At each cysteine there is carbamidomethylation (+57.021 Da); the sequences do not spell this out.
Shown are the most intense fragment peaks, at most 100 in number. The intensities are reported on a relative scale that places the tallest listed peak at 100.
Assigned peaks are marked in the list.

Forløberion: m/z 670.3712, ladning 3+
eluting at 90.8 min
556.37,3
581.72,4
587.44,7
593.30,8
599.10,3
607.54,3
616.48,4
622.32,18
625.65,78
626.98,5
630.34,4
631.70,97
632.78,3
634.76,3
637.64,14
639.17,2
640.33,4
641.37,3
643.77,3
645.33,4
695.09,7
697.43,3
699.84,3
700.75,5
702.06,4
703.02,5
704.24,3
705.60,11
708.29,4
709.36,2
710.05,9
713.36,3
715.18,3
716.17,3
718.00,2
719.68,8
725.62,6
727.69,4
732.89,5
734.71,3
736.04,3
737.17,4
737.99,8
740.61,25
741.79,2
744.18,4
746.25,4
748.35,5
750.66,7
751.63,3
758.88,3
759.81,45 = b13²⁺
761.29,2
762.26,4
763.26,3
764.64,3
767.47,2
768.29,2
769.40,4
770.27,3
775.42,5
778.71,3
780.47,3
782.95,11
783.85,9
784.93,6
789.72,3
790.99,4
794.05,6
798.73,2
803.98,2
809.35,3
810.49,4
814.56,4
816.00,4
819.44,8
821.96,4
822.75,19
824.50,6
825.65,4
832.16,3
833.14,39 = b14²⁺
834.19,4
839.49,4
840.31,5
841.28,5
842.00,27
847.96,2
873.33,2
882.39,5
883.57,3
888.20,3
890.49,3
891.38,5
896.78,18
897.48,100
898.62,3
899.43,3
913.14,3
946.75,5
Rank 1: DLFVVRGSMRQVEFKVV, 99%
Mods: none
Elemental formula: C91H149N25O24S
Precursor error: -0.5 ppm
Share of listed intensity explained: 10%
Backbone bonds with an ion: 2 of 16
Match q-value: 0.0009
Taxon: Schizosaccharomyces pombe
Neutral mass: 2008.092 Da
Residues whose order the peaks leave open: D1-E13, K15-V17

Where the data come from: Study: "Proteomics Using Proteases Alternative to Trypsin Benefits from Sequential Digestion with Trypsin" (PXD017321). Sample from Schizosaccharomyces pombe OY26. MS/MS on LTQ Orbitrap Elite, fragmentation by CID. The fragment scans are low resolution (about ±0.5 m/z).